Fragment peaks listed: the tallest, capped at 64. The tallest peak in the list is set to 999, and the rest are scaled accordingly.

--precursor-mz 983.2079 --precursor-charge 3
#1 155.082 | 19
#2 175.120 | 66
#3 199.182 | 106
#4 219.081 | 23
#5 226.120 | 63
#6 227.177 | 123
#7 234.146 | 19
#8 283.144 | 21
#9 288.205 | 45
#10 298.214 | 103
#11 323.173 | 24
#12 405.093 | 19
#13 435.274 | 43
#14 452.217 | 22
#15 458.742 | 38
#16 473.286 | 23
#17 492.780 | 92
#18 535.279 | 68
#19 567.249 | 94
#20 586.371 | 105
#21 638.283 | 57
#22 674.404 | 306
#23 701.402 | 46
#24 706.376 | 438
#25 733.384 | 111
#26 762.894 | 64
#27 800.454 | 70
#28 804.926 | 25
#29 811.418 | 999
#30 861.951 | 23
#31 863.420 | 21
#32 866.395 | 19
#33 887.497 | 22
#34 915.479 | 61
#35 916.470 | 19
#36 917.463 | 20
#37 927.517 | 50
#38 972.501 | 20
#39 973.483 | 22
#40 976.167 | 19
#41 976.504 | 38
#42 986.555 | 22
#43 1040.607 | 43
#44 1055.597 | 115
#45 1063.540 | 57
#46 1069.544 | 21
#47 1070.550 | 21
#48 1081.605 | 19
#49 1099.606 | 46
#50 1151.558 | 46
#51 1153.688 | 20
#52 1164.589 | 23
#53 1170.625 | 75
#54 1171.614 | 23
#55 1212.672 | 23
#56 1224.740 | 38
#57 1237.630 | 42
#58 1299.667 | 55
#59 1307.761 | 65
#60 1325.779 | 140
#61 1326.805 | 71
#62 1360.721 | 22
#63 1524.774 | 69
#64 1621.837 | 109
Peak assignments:
* 175.120 = y(1)
* 199.182 = int IL-CO
* 226.120 = int PQ
* 227.177 = int IL
* 288.205 = y(2)
* 298.214 = int ILA
* 323.173 = int PPQ
* 452.217 = int PPQE
* 473.286 = y(4)
* 492.780 = y(9)^2
* 586.371 = y(5)
* 638.283 = int PPQEDA
* 701.402 = y(6)
* 762.894 = y(14)^2
* 800.454 = b(7)
* 811.418 = y(15)^2
* 861.951 = y(16)^2
* 887.497 = y(8)
* 1055.597 = y(10)
* 1170.625 = y(11)
* 1299.667 = y(12)
* 1326.805 = b(12)
* 1524.774 = y(14)
* 1621.837 = y(15)
Possible peptides:
#1 SQIQSKKKILATPPQEDAPSVDIANIR, probability 0.90
PTMs: none | Molecular formula: C128H219N37O42 | Monoisotopic mass: 2946.6138 Da | Precursor error: -4.1 ppm | Organism: Homo sapiens | Precursor neutral mass: 2946.602 Da | Order not fixed by the main ion series: S1-K7, K8-A11, P14-Q15, S20-V21, A24-N25

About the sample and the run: Taxon: Homo sapiens. How were the ions fragmented? By HCD.